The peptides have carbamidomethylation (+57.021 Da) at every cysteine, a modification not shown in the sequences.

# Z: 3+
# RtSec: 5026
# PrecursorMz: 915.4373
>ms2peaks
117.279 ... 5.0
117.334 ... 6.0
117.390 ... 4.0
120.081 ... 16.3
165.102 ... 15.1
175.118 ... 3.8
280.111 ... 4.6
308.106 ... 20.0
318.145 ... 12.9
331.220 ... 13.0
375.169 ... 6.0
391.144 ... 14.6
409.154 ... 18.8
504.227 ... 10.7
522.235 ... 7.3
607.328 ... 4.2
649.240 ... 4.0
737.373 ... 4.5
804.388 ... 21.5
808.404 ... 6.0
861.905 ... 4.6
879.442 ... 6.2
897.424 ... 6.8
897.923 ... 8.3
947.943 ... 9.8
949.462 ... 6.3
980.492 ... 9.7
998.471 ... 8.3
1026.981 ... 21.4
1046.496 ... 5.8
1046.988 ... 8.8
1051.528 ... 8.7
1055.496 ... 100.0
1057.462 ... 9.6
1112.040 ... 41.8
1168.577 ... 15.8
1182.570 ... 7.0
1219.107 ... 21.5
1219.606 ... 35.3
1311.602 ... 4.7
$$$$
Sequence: FCTLLGGTTADAMCPILEFEADRR - 99%
Elemental formula: C117H186N32O38S3; Mass error: +4.8 ppm; Bonds covered: 12 of 23; Protein match: V-type proton ATPase subunit d 1 (Atp6v0d1, P51863); Organism: Mus musculus; Precursor neutral mass: 2743.290 Da; Residues whose order the peaks leave open: F1-C2, A12-D22
Fragment matches:
- Imm-F, 120.081
- y1, 175.118
- a2, 280.111
- b2, 308.106
- y2, 331.220
- int. CTL, 375.169
- b3-H2O, 391.144
- b3, 409.154
- b4-H2O, 504.227
- b4, 522.235
- y13++, 804.388
- y14++, 861.905
- y15++, 897.424
- y15++ isotope, 897.923
- y16++, 947.943
- y17++, 998.471
- y18++, 1026.981
- y19-H2O++, 1046.496
- y19-NH3++, 1046.988
- y19++, 1055.496
- y20++, 1112.040
- y21++, 1168.577
- y22++, 1219.107
- y22++ isotope, 1219.606

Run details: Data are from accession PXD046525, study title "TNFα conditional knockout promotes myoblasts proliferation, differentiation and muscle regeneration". Sample: Mus musculus. Sample details: material: primary myoblasts; genotype: floxed control (Tnf flox); time: 2 days differentiation; extract: nuclear protein fraction. Digest: trypsin. Data were collected with HCD fragmentation on Orbitrap Exploris 480.